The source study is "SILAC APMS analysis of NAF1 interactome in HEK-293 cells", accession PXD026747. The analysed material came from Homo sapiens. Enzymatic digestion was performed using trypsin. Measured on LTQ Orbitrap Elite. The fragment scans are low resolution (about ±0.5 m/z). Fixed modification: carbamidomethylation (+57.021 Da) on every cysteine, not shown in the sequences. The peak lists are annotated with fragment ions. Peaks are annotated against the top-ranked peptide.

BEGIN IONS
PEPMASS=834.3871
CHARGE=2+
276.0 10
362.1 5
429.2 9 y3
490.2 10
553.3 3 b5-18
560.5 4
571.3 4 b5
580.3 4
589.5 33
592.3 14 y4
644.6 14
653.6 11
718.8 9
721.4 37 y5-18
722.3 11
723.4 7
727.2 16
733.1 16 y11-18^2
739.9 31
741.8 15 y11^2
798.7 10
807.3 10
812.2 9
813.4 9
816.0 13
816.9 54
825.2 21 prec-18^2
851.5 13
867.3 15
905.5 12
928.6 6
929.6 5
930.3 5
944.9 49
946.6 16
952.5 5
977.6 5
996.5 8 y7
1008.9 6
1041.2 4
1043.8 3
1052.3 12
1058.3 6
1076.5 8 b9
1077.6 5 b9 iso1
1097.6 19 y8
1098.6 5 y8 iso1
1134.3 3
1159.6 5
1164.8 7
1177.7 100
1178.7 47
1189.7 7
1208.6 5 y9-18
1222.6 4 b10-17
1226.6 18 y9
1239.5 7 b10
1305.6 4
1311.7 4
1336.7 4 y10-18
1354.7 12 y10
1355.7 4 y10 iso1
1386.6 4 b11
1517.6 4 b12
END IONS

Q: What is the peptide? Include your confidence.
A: ANQQETEQFYFMK(+4) (confidence 0.99)

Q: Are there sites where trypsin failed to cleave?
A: Zero.

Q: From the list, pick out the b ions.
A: b5, b9, b10, b11 and b12.